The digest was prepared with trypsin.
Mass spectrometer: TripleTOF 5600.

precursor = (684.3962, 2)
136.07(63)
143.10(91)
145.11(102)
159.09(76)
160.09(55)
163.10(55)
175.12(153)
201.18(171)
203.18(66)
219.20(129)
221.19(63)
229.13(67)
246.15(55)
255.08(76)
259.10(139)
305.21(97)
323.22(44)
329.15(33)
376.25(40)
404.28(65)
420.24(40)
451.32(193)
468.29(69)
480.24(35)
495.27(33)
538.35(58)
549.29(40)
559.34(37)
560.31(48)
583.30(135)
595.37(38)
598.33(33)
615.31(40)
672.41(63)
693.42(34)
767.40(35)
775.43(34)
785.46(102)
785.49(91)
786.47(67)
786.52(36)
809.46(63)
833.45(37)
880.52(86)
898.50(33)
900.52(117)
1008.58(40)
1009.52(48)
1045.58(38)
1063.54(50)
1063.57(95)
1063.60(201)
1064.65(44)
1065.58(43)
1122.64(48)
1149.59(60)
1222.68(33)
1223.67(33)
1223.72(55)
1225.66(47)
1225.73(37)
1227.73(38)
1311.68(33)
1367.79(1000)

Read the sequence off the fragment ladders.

At charge 2+, a precursor m/z of 684.3962 gives a neutral mass of 1366.778 Da.

We read the y series from the C-terminus, starting from water plus a proton (19.018):
y1 175.12: +156.10 = R
y2 246.15: +71.03 = A
y? 672.41: +426.26 = a gap, not read here
y? 785.49: +113.08 = L/I
y? 900.52: +115.03 = D
Remainder from the last y ion to MH+: 467.27 = Y with the terminal +304.21

b ions, from the N-terminus, starting at a proton (1.007):
b2 583.30: +582.29 = maybe D + Y, or M + M(+15.99), after taking off the terminal +304.21; order not shown
b4 809.46: +226.16 = a mass that would fit L/I + L/I
b? 1122.64: +313.18 = a gap, not read here
What remains between the final b ion and the whole peptide (MH+, less water)? 227.13 = maybe A + R, or L/I + N, or Q + V; order not shown

b 809.46 plus y 672.41 differs from the neutral mass plus two protons by 113.08 = L/I

Combined: (itraq8)-YDLL<313.18>AR. These steps give only the mass of each gap. I and L are not distinguished.

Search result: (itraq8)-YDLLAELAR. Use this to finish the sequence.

AEL accounts for the 313.18 gap (calc. 313.164).
Total: 1366.776 Da calculated, 1366.778 Da from the precursor.

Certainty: 0.99
Fragment annotation:
| m/z | ion |
|---|---|
| 136.07 | immonium Y |
| 175.12 | y1+ |
| 229.13 | y2-NH3+ |
| 246.15 | y2+ |
| 583.30 | b2+ |
| 672.41 | y6+ |
| 785.49 | y7+ |
| 809.46 | b4+ |
| 880.52 | b5+ |
| 900.52 | y8+ |
| 1122.64 | b7+ |
| 1367.79 | prec+ |